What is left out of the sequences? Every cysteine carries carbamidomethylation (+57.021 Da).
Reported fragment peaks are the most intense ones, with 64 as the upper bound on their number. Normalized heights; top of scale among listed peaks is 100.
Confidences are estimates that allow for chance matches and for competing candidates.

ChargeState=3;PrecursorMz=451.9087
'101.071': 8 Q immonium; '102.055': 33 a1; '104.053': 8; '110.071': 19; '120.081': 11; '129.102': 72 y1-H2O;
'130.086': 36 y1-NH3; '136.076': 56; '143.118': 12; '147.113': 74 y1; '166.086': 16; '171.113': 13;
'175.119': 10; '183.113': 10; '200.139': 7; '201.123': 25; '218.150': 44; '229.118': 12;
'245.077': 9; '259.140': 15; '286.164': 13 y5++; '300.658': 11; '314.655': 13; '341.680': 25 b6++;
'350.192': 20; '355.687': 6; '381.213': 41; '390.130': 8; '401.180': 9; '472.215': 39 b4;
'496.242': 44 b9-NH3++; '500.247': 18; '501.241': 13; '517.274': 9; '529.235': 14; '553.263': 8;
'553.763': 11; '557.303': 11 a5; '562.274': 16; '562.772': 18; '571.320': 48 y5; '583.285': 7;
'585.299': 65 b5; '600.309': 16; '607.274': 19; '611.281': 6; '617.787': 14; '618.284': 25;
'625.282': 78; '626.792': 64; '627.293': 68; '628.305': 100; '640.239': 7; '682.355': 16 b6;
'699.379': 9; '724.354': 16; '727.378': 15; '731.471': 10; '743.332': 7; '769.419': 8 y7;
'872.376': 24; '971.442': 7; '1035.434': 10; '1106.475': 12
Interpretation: ERGEIPTPQAQK (65%) or ERGEIPTPQQAK (25%)
Two adjacent residues could be the other way round.
Measured neutral mass: 1352.704 Da
Probable second peptide in the scan: VERDQVEDYAK, 3+, precursor 451.22. Ions: 218.150 [y2]; 229.118 [b2]; 381.213 [y3]; 500.247 [b4]; 625.282 [y5]; 628.305 [b5]; 724.354 [y6]; 727.378 [b6]; 971.442 [b8]

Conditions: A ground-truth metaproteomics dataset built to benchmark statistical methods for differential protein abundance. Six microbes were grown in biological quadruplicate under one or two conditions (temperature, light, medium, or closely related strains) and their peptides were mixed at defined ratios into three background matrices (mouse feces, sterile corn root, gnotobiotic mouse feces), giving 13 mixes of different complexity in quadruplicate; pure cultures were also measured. Digest: trypsin. Instrument: Orbitrap Exploris 480; fragmentation: HCD.